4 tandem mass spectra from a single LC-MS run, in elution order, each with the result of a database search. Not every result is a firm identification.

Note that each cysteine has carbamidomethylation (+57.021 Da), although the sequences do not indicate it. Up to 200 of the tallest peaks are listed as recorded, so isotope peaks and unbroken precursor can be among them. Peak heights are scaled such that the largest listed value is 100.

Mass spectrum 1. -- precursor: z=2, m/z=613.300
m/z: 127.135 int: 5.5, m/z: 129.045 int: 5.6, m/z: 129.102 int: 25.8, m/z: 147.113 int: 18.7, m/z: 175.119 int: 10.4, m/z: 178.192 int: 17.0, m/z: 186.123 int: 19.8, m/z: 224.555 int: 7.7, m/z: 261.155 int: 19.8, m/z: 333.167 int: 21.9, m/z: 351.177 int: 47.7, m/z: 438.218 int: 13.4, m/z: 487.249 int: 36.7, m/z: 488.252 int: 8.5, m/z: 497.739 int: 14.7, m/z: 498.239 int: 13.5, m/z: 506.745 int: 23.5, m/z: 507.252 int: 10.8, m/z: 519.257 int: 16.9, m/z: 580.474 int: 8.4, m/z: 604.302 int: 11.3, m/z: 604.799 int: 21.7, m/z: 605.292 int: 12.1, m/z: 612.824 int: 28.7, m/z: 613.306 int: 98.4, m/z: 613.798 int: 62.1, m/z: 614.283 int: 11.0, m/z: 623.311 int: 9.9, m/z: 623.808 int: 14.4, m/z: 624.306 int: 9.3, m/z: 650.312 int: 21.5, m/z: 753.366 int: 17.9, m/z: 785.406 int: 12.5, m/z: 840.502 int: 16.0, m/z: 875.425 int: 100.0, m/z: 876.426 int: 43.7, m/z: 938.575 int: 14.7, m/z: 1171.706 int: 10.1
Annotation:
y1 +K	147.11
y3 +GG	261.16
y5 +PE	487.25
y6 +Y	650.31
y8 +PQ	875.43
y8^2	438.22
y9^2 +H	506.75
b3 +NVH	351.18
y1-H2O	129.10
y9-H2O^2	497.74
b3-H2O	333.17
a2	186.12
y5 iso1	488.25
y9-H2O^2 iso1	498.24
y8 iso1	876.43
Ranking:
#1 NVHPQYPEGGK - 99%
Explained intensity: 50%; Order not shown by the fragments: N1-V2, P4-Q5, P7-E8

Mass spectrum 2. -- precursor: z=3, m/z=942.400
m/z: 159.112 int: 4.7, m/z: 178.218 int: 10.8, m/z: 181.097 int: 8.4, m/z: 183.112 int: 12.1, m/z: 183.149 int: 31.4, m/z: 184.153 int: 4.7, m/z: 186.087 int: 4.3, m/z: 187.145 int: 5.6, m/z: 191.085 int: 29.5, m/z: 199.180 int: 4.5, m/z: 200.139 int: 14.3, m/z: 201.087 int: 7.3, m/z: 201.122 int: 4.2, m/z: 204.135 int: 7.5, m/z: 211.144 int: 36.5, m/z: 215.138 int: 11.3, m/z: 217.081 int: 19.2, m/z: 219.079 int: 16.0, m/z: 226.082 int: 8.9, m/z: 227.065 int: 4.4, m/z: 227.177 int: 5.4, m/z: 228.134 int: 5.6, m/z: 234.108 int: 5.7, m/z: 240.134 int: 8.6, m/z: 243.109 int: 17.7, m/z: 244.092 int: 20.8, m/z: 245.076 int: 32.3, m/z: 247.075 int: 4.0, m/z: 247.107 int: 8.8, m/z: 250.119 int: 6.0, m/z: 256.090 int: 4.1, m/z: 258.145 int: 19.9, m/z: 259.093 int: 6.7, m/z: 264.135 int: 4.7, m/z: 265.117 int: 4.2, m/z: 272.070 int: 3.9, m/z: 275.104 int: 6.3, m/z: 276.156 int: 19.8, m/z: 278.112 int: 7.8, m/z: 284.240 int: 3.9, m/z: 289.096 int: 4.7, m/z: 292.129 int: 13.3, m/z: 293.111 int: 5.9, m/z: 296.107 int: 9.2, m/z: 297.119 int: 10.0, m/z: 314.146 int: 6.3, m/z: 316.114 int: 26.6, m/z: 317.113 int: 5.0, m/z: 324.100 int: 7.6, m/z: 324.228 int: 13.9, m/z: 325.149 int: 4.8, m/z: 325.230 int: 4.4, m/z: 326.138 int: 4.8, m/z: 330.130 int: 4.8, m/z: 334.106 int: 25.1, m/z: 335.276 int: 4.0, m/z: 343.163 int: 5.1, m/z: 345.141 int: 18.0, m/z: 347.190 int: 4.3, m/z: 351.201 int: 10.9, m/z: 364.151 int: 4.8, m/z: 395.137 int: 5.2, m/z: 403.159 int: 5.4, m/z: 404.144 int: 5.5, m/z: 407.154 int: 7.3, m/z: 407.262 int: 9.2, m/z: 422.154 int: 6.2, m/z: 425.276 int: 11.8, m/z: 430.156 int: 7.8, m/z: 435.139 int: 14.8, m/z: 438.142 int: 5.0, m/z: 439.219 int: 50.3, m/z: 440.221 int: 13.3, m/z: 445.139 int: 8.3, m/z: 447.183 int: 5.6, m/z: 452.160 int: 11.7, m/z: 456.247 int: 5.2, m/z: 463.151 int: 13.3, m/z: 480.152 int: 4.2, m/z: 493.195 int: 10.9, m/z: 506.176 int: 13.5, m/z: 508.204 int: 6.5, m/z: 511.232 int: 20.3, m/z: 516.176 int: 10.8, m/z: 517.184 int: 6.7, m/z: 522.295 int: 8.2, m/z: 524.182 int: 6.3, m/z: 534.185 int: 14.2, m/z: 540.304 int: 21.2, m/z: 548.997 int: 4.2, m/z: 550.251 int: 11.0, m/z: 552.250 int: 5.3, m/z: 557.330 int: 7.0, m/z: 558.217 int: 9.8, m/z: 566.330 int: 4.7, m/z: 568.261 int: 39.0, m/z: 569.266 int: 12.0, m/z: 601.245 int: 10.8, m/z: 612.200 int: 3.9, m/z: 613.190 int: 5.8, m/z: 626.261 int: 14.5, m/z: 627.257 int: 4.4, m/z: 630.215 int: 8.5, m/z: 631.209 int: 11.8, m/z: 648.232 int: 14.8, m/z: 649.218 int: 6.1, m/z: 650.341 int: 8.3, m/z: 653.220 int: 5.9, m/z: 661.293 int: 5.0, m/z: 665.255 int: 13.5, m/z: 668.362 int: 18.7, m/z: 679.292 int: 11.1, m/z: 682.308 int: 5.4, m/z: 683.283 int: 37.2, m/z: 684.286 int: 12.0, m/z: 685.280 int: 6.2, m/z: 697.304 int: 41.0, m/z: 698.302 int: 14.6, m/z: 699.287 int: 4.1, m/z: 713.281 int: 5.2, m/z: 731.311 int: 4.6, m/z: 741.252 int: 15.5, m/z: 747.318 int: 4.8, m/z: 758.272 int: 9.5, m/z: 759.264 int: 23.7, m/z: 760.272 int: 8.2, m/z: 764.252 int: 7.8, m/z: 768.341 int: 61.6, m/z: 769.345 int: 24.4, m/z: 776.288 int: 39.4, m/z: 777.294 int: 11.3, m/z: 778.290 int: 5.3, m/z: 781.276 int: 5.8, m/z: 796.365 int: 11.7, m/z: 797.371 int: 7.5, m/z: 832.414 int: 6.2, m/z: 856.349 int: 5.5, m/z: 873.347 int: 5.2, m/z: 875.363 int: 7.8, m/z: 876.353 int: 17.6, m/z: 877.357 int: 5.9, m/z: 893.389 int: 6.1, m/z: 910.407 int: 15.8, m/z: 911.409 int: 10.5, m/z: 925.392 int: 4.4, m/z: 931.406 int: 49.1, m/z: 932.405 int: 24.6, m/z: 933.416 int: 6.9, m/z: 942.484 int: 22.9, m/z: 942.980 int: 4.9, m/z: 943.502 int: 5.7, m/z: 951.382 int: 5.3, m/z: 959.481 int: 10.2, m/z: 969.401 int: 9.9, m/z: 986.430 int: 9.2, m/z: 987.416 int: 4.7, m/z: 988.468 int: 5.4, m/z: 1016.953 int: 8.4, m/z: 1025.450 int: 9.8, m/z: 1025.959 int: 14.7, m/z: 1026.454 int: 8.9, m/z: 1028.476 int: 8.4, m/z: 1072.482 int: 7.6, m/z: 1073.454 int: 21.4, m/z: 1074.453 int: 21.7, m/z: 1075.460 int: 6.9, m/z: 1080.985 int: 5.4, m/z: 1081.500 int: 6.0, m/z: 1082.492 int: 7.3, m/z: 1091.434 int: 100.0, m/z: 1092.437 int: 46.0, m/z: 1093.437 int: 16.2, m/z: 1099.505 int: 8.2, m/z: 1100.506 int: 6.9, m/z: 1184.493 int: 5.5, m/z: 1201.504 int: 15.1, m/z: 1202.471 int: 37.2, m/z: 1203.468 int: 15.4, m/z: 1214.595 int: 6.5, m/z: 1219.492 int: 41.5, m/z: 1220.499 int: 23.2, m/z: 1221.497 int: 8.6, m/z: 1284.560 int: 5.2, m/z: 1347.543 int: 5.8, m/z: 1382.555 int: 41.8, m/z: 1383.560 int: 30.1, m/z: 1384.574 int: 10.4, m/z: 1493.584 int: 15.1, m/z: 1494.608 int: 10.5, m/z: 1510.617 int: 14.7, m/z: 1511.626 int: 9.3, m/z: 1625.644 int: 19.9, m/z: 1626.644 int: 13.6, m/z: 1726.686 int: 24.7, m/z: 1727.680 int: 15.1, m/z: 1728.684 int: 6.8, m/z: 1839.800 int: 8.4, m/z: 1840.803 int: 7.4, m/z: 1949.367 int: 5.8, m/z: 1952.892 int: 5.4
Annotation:
y2 +EK	276.16
y3 +Y	439.22
y4 +E	568.26
y5 +E	697.30
y6 +A	768.34
y7 +Y	931.41
y8 +C	1091.43
y9 +Q	1219.49
y10 +Y	1382.56
y11 +Q	1510.62
y12 +D	1625.64
y13 +T	1726.69
y16^2 +PLL	1025.45
b2 +SM	219.08
b3 +D	334.11
b4 +E	463.15
b5 +A	534.19
b6 +N	648.23
b7 +Q	776.29
b8 +P	873.35
b9 +L	986.43
b10 +L	1099.51
y2-H2O	258.15
y4-H2O	550.25
y5-H2O	679.29
y9-NH3	1202.47
y9-H2O^2	601.25
y11-NH3	1493.58
y16-NH3^2	1016.95
y17-NH3^2	1080.99
b4-H2O	445.14
b5-H2O	516.18
b6-H2O	630.22
b6-NH3	631.21
b7-H2O	758.27
b7-NH3	759.26
b9-NH3	969.40
b10-NH3	1082.49
a2	191.09
int. PL-CO	183.15
int. AN	186.09
int. LT-CO	187.15
int. LL-CO	199.18
int. EA	201.09
int. PL	211.14
int. LT	215.14
int. TD	217.08
int. DE-H2O	227.07
int. LL	227.18
int. NQ	243.11
int. DQ	244.09
int. DE	245.08
int. MD	247.08
int. EE	259.09
int. QY-CO	264.14
int. EY-CO	265.12
int. EY-H2O	275.10
int. QC	289.10
int. QY	292.13
int. EY	293.11
int. CY-CO	296.11
int. ANQ	314.15
int. DEA	316.11
int. CY	324.10
int. PLL	324.23
int. AEE	330.13
int. TDQ	345.14
int. YAE	364.15
int. CYA	395.14
int. EEY-H2O	404.14
int. DQY	407.15
int. EEY	422.15
int. PLLT	425.28
int. DEAN	430.16
int. YQC	452.16
int. YAEE	493.20
int. TDQY	508.20
int. CYAE	524.18
int. PLLTD	540.30
int. PLLTDQ	668.36
int. PL-CO iso1	184.15
int. PLL iso1	325.23
y3 iso1	440.22
b5-H2O iso1	517.18
y4 iso1	569.27
y5 iso1	698.30
b7-NH3 iso1	760.27
y6 iso1	769.35
b7 iso1	777.29
b7 iso2	778.29
y7 iso1	932.41
y7 iso2	933.42
y16^2 iso1	1025.96
y16^2 iso2	1026.45
y8 iso1	1092.44
y8 iso2	1093.44
b10 iso1	1100.51
y9-NH3 iso1	1203.47
y9 iso1	1220.50
y9 iso2	1221.50
y10 iso1	1383.56
y10 iso2	1384.57
y11 iso1	1511.63
y12 iso1	1626.64
y13 iso1	1727.68
y13 iso2	1728.68
Ranking:
#1 SMDEANQPLLTDQYQCYAEEYEK - 99%
Explained intensity: 69%; Order not shown by the fragments: S1-M2, E22-K23
Another precursor seems to contribute: QVDLCNYVSVNGATAHPHIENDGTVYNIGNCFGK (4+, m/z 941.68): y2 204.14, b2 228.13, b3 343.16, y3 351.20, b4 456.25, y4 511.23, y9 1072.48

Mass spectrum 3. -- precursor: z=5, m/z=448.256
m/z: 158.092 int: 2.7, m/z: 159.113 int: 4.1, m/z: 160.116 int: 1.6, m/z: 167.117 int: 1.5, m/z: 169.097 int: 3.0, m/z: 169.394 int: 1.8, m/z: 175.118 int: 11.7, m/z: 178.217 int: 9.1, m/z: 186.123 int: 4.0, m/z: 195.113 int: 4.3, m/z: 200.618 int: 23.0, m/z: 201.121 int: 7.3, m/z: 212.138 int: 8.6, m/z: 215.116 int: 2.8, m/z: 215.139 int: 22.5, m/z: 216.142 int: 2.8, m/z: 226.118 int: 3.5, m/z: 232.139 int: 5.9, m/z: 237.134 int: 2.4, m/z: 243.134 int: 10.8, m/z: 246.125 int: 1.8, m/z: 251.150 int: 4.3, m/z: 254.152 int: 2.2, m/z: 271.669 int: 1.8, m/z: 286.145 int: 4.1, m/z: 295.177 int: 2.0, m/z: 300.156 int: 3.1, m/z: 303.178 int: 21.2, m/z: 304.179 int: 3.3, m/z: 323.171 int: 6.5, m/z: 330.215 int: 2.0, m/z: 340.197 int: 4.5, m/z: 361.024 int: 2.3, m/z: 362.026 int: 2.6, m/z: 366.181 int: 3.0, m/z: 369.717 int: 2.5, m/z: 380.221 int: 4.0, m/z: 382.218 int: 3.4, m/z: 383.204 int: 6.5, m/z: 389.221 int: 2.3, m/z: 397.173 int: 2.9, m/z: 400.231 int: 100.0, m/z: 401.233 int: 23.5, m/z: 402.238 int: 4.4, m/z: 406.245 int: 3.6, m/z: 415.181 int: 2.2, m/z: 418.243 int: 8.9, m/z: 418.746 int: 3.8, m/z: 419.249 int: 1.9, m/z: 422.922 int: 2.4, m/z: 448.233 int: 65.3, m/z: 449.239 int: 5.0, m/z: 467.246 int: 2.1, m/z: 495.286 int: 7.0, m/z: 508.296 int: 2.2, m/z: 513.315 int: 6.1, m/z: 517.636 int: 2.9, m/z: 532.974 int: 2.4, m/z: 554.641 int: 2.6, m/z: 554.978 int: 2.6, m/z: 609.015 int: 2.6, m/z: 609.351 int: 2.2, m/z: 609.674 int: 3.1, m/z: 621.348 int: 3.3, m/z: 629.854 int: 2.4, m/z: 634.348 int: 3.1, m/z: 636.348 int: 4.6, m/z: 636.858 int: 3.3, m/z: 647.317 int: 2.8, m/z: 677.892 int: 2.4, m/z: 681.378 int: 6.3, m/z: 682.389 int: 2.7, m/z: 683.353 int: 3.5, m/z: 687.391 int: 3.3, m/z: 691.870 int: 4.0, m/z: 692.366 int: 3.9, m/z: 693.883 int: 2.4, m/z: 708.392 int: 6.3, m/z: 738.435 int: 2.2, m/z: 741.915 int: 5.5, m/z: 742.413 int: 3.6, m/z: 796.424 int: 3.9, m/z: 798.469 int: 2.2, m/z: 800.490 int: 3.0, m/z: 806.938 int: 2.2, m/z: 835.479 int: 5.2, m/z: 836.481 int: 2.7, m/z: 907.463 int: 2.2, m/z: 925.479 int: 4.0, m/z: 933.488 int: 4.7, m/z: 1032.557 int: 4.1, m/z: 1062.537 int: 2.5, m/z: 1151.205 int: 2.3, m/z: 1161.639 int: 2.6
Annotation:
y1 +R	175.12
y2 +Q	303.18
y3 +P	400.23
y3^2	200.62
b8^2	406.25
y1-NH3	158.09
y3-H2O	382.22
y3-NH3	383.20
int. NKP	340.20
y3^2 iso1	201.12
y2 iso1	304.18
y3 iso1	401.23
y3 iso2	402.24
Ranking:
#1 VGTVLGQRFLLPAENNKPQR - 60%
#2 none of these - 40%

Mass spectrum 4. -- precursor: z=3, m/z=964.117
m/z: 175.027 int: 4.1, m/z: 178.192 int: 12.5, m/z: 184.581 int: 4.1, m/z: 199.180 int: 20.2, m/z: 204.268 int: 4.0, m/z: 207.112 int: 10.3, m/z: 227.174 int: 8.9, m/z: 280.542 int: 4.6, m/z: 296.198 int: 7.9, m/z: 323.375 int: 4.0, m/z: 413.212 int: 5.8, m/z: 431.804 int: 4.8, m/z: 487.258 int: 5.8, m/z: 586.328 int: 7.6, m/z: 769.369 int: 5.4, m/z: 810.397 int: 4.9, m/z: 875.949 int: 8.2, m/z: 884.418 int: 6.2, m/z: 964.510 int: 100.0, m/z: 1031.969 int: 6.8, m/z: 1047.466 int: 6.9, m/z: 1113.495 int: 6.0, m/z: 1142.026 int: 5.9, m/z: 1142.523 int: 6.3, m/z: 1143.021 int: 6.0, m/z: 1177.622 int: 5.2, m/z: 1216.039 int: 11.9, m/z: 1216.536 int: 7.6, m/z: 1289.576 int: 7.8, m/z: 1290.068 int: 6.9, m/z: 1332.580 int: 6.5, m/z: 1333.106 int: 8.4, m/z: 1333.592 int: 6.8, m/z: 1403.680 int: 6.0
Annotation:
y3 +HEK	413.21
y3^2	207.11
y6 +ENL	769.37
y7 +D	884.42
y8 +Y	1047.47
y11 +VEK	1403.68
y17^2	1031.97
y18^2 +Y	1113.50
y19^2 +G	1142.03
y22^2 +SFF	1332.58
b2 +LL	227.17
b3-H2O	296.20
a2	199.18
y19^2 iso1	1142.52
y19^2 iso2	1143.02
Ranking:
#1 LLSFFGYDQAESEVEKYDENLHEK - 90%
Explained intensity: 34%; Order not shown by the fragments: S3-F5, D8-E13, V14-K16, E19-L21, H22-K24

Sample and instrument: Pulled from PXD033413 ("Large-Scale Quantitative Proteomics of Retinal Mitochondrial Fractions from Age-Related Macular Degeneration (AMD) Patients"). Species: Homo sapiens. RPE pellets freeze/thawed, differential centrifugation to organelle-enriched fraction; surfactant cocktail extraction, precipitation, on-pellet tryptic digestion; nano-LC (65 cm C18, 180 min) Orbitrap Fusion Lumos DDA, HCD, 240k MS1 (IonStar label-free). Conditions of this sample: material: retinal pigment epithelium, organelle-enriched fraction; clinical group: early AMD (Minnesota Grading System stage 2). The protease used was trypsin. The instrument used was Orbitrap Fusion Lumos.